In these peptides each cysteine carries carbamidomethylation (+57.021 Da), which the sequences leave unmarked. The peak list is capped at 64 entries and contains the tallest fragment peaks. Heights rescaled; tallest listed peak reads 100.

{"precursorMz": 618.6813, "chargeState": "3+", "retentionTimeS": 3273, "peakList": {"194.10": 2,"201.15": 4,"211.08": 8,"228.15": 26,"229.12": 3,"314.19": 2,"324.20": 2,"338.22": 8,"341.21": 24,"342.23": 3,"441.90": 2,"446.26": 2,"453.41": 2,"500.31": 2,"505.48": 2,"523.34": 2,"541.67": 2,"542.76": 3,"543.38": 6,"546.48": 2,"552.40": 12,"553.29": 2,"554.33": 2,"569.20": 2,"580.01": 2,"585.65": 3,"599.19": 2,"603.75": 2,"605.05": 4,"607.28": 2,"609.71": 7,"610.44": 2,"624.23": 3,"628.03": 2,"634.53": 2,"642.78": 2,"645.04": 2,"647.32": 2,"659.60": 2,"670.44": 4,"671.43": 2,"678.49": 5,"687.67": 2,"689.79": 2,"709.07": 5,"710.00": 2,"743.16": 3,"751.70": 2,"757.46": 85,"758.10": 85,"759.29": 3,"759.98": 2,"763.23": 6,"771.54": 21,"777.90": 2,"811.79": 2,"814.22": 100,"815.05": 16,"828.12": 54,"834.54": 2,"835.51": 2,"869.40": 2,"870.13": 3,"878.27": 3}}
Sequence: VQLPGLFTAEAVERPAR, probable
PTMs: none; Chemical formula: C83H136N24O24; Calculated mass: 1853.0159 Da; Precursor error: +3.3 ppm; Share of listed intensity explained: 44%; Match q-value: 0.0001; Protein match: DNA-binding protein HU (H641_07015, U1EWB4); Precursor neutral mass: 1853.022 Da; Residues the ladder does not order: G5-E13, R14-R17
Peaks accounted for:
211.08 b2-NH3
228.15 b2
341.21 b3
678.49 b13++
709.07 y13++
757.46 y14++
814.22 y15++
878.27 y16++

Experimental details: The sample was prepared from Cutibacterium granulosum DSM 20700. Proteolytic enzyme: trypsin. Instrument = Orbitrap Fusion Lumos; fragmentation = CID. Fragment masses are of low resolution, good to about 0.5 m/z.